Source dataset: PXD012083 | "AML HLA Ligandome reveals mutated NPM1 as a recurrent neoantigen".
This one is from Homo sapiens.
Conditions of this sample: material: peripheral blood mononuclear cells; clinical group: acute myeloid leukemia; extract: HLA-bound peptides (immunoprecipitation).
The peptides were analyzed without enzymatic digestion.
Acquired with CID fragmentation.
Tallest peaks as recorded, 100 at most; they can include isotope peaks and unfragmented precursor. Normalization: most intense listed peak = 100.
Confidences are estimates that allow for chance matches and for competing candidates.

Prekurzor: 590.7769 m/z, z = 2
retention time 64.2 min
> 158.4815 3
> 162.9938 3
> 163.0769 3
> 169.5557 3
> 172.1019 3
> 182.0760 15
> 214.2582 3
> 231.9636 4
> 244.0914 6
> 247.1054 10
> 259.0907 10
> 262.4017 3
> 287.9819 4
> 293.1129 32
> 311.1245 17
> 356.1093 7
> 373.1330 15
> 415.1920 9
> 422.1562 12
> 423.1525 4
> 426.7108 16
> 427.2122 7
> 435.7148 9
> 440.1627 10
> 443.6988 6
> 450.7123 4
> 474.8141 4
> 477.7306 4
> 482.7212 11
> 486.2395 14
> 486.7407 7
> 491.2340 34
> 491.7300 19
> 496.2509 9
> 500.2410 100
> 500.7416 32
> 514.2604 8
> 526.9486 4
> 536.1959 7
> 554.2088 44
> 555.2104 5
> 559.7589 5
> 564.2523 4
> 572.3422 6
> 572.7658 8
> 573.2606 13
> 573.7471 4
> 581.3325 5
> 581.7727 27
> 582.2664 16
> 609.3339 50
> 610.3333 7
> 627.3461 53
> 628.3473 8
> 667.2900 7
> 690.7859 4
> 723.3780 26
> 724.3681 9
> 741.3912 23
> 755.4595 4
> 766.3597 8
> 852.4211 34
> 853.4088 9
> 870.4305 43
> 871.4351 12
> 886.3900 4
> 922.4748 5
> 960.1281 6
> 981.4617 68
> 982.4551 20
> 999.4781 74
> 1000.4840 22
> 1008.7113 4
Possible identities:
1. EERVINEEY, very high, 99%
PTMs: none; Molecular formula: C50H77N13O20; Theoretical neutral mass: 1179.5408 Da; Mass error: -1.3 ppm; Bond coverage: 7 of 8; Neutral mass: 1179.539 Da; Order taken from the database: none
Marked peaks: 500.2410 [b8(2+)]; 999.4781 [b8]; 981.4617 [b8-18]; 627.3461 [b5]; 609.3339 [b5-18]; 554.2088 [y4]; 870.4305 [b7]; 852.4211 [b7-18]; 491.2340 [b8-18(2+)]; 293.1129 [y2-18]; 500.7416 [b8(2+) iso1]; 581.7727 [p-18(2+)]; 723.3780 [b6-18]; 741.3912 [b6]; 1000.4840 [b8 iso1]; 311.1245 [y2]; 582.2664 [p-17(2+)]; 426.7108 [b7-18(2+)]; 373.1330 [internal-NEE]; 422.1562 [y3-18]; 871.4351 [b7 iso1]; 259.0907 [b2]; 440.1627 [y3]; 853.4088 [b7-17]; 724.3681 [b6-17]; 435.7148 [b7(2+)]; 496.2509 [b4-18]; 415.1920 [b3]; 628.3473 [b5 iso1]; 766.3597 [y6]; 514.2604 [b4]; 667.2900 [y5]; 536.1959 [y4-18]; 427.2122 [b7-18(2+) iso1]; 610.3333 [b5-18 iso1]; 244.0914 [internal-NE]; 555.2104 [y4 iso1]; 922.4748 [y7]